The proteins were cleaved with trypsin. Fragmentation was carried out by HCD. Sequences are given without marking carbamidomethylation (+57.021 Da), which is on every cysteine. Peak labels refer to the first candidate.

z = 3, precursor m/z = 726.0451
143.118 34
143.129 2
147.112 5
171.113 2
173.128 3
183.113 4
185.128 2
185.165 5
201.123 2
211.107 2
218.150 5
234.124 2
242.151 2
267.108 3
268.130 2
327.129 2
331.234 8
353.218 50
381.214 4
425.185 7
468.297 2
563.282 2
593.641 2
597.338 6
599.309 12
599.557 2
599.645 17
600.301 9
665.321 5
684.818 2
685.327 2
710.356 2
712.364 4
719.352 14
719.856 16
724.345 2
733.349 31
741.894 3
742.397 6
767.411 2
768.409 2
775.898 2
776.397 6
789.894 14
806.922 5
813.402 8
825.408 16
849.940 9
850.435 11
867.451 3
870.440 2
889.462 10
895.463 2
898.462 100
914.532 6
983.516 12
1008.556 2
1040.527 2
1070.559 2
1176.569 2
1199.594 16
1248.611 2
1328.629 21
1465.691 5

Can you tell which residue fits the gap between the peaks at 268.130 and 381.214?
Peak-to-peak difference 113.084; matches leucine or isoleucine (L/I), residue mass 113.084.

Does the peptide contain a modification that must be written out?
The answer is yes: cyclisation to pyroglutamate on the N-terminus.

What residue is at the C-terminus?
Lysine, K.

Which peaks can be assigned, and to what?
y1 +K	147.112
y2 +A	218.150
y3 +I	331.234
y4 +H	468.297
y5 +E	597.338
y6 +D	712.364
y7 +T	813.402
y9 +GL	983.516
y13++	741.894
y15++ +SE	849.940
y16++ +P	898.462
b2 +[-17.0265]-QV	211.107
b3 +G	268.130
b4 +I	381.214
y2-NH3	201.123
y16-H2O++	889.462
b11-NH3	1176.569
a2	183.113
a4	353.218
y15++ 13C	850.435

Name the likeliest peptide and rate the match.
[-17.0265]-QVGIPSELRTEGLTDEHIAK (prob. 0.99)